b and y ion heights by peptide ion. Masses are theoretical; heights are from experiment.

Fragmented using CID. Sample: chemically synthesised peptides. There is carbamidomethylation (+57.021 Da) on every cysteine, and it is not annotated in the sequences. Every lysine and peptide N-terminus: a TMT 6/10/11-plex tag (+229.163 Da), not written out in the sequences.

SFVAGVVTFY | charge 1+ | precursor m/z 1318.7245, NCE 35
464.271	11	b2
563.339	24	b3
634.376	25	b4
691.398	48	b5
790.466	92	b6
889.534	100	b7
990.582	61	b8
1137.651	30	b9

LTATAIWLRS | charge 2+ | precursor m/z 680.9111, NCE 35
262.151	2	y2
343.254	32	b1
375.235	4	y3
444.302	17	b2
515.339	15	b3
561.314	13	y4
616.387	24	b4
628.390	81	b9++
674.398	4	y5
687.424	42	b5
745.436	13	y6
800.508	100	b6
846.483	20	y7
917.520	28	y8
986.587	26	b7
1018.568	81	y9
1099.671	12	b8

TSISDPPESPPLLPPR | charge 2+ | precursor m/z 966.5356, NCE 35
331.218	2	b1
369.224	2	y3
418.250	3	b2
503.290	2	y9++
531.334	3	b3
618.366	3	b4
733.393	96	b5
789.498	5	y7
876.530	8	y8
1005.573	2	y9
1056.541	2	b8
1102.625	1	y10
1143.573	2	b9
1199.678	100	y11
1401.737	1	y13
1563.847	2	b13

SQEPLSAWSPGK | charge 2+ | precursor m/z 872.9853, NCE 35
317.202	7	b1
376.276	19	y1
433.297	7	y2
445.261	21	b2
530.350	100	y3
574.303	73	b3
586.337	1	y9++
617.382	57	y4
671.356	9	b4
784.440	24	b5
803.461	34	y5
874.498	4	y6
942.509	36	b7
961.530	26	y7
1074.615	4	y8
1128.589	38	b8
1171.667	91	y9
1215.621	49	b9
1300.710	8	y10
1369.695	3	b11
1428.768	4	y11

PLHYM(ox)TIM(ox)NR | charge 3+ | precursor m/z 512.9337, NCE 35
289.162	50	y2
327.223	50	b1
370.718	42	b4++
399.186	33	y6++
436.197	8	y3
440.307	42	b2
444.236	42	b5++
480.717	42	y7++
494.760	8	b6++
549.281	25	y4
577.366	100	b3
624.820	8	b8++
650.329	50	y5
797.364	25	y6

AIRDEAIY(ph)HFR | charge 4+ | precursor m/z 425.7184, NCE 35
175.119	14	y1
230.127	26	y3++
285.700	8	b3++
296.137	2	y6+++
301.207	8	b1
322.187	91	y2
343.213	38	b4++
351.642	32	y4++
377.494	1	y8+++
407.735	62	b5++
408.184	45	y5++
414.291	30	b2
429.527	7	y9+++
443.253	64	b6++
443.702	54	y6++
459.246	52	y3
460.229	62	b9+++
467.222	3	y10+++
499.795	100	b7++
508.223	7	y7++
509.252	16	b10+++
565.737	8	y8++
621.310	47	b8++
685.419	3	b4
689.840	16	b9++
700.330	4	y10++
702.276	31	y4
815.360	3	y5
885.499	3	b6
886.397	2	y6